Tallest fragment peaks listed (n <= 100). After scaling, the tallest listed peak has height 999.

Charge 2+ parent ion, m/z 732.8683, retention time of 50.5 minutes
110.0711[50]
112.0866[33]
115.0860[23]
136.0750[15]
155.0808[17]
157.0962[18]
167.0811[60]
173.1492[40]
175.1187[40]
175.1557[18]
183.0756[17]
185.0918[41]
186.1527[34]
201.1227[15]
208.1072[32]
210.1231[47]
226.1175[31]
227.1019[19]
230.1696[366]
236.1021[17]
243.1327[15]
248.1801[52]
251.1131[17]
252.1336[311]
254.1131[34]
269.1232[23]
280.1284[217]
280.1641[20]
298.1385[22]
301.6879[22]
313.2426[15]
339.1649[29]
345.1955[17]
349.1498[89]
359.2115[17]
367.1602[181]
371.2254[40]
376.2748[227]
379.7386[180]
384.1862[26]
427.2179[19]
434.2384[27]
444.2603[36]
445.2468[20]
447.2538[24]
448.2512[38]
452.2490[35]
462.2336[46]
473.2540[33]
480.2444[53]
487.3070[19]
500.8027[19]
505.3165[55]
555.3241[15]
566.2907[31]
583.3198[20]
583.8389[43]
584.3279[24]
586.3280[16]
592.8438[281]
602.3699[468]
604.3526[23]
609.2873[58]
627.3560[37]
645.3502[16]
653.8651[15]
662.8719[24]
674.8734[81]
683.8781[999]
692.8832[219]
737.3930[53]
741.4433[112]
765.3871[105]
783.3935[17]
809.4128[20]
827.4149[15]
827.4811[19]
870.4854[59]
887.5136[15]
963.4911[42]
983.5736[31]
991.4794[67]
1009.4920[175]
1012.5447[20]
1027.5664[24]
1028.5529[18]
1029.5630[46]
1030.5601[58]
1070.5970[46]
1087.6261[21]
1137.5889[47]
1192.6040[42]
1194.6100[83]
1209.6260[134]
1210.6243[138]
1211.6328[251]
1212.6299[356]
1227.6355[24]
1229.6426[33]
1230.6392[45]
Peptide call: (+42.01)-AS(+79.97)PSLERPEK(+229.16) (confidence 0.95)
Molecular formula: C57[13C]4H103N15[15N]O23P | Precursor error: -0.3 ppm | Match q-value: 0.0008 | From protein: KRR1 small subunit processome component homolog (KRR1, Q13601) | Neutral mass: 1463.722 Da
Ion assignments:
683.8781	parent-H3PO4^2+
602.3699	y3
230.1696	cleaved tag
592.8438	y8^2+
376.2748	y1
280.1284	b3-H3PO4
367.1602	b4-H3PO4
741.4433	y4-NH3
765.3871	b7-H3PO4
991.4794	b9-H3PO4
167.0811	internal PS-H2O
870.4854	y5-NH3
609.2873	b6-H3PO4
505.3165	y2
480.2444	b5-H3PO4
1070.5970	y7-NH3
583.8389	y8-H2O^2+
185.0918	internal PS
627.3560	y9-H3PO4^2+
444.2603	y5^2+
112.0866	R-NH3 immonium
983.5736	y6-NH3
584.3279	y8-NH3^2+
1087.6261	y7
583.3198	internal PSLER
227.1019	internal PE
487.3070	y2-H2O
427.2179	internal PSLE
500.8027	y6^2+
157.0962	internal PS-CO
183.0756	b2-H3PO4
243.1327	internal LE
887.5136	y5
201.1227	internal SL

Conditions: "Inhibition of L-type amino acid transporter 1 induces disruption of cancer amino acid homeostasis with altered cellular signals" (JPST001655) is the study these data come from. Sample source (organism): Homo sapiens. The protein sample was treated with trypsin for digestion. Instrument = Q Exactive.